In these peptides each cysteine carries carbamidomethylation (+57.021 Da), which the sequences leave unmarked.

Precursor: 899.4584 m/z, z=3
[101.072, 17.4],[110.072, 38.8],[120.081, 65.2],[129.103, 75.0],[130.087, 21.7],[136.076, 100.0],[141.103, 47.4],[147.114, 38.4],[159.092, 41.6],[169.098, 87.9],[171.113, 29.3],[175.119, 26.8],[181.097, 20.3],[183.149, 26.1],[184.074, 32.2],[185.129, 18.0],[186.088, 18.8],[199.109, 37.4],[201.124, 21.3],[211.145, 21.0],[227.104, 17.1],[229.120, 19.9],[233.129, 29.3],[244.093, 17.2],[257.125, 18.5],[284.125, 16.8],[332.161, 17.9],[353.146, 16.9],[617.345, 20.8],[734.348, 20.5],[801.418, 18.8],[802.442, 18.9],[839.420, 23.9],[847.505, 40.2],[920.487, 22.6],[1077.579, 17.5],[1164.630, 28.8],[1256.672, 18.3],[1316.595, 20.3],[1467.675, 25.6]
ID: GDPTMIDLPVHENISTEPILFTTR - 0.60; something unlisted - 0.40
Observed mass: 2695.353 Da
Fragment matches:
[101.072, 17.4] ?,[110.072, 38.8] immonium H,[120.081, 65.2] immonium F,[129.103, 75.0] ?,[130.087, 21.7] ?,[136.076, 100.0] ?,[141.103, 47.4] ?,[147.114, 38.4] ?,[159.092, 41.6] ?,[169.098, 87.9] ?,[171.113, 29.3] ?,[175.119, 26.8] y1,[181.097, 20.3] ?,[183.149, 26.1] ?,[184.074, 32.2] ?,[185.129, 18.0] ?,[186.088, 18.8] ?,[199.109, 37.4] ?,[201.124, 21.3] ?,[211.145, 21.0] ?,[227.104, 17.1] ?,[229.120, 19.9] ?,[233.129, 29.3] ?,[244.093, 17.2] ?,[257.125, 18.5] ?,[284.125, 16.8] ?,[332.161, 17.9] ?,[353.146, 16.9] b4-H2O,[617.345, 20.8] ?,[734.348, 20.5] ?,[801.418, 18.8] ?,[802.442, 18.9] ?,[839.420, 23.9] ?,[847.505, 40.2] y7,[920.487, 22.6] ?,[1077.579, 17.5] y9,[1164.630, 28.8] y10,[1256.672, 18.3] ?,[1316.595, 20.3] ?,[1467.675, 25.6] ?

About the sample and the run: The sample under study is from Neurospora crassa. Experimental condition: strain: FGSC 2489; genotype: wild type; medium: Vogel's salts, pre-grown on 2% sucrose; treatment: cellobiose; dose: 0.5%; time: 2 minute. Digest: trypsin. Spectra were acquired on Q Exactive.